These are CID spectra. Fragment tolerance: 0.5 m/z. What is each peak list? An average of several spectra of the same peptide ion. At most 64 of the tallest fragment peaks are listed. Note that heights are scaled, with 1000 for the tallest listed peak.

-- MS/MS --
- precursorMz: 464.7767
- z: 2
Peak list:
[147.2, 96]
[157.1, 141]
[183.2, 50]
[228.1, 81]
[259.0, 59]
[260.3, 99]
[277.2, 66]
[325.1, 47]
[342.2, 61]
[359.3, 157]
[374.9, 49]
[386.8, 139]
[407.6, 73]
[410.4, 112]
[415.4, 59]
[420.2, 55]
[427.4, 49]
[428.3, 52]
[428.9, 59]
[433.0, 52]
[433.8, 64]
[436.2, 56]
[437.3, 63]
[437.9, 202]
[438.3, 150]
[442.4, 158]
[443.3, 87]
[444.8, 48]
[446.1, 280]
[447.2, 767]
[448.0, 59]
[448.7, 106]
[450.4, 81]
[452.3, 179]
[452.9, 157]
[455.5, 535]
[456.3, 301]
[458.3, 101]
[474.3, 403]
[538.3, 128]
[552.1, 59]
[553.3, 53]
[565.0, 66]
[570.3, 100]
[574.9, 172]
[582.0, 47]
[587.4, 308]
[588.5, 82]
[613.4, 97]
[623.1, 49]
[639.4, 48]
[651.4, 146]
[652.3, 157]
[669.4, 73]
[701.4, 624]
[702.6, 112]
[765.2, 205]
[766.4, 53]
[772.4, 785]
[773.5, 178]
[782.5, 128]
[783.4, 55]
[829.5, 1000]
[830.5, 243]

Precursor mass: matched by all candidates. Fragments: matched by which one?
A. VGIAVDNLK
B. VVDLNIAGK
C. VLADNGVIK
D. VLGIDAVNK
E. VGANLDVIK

Chosen: E (VGANLDVIK). Matched b and y ion counts: 10 for A, 5 for B, 8 for C, 4 for D and 17 for E.

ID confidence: 99%
Ions assigned: y1 at 147.2 | b2 at 157.1 | b3 at 228.1 | y2 at 260.3 | b4-NH3 at 325.1 | b4 at 342.2 | y3 at 359.3 | y7++ at 386.8 | y8++ at 415.4 | b5-H2O at 437.3 | b5-NH3 at 438.3 | prec-H2O++ at 455.5 | y4 at 474.3 | b6 at 570.3 | y5 at 587.4 | y5 M+1 at 588.5 | b7-H2O at 651.4 | b7-NH3 at 652.3 | b7 at 669.4 | y6 at 701.4 | y6 M+1 at 702.6 | y7 at 772.4 | y7 M+1 at 773.5 | b8 at 782.5 | b8 M+1 at 783.4 | y8 at 829.5 | y8 M+1 at 830.5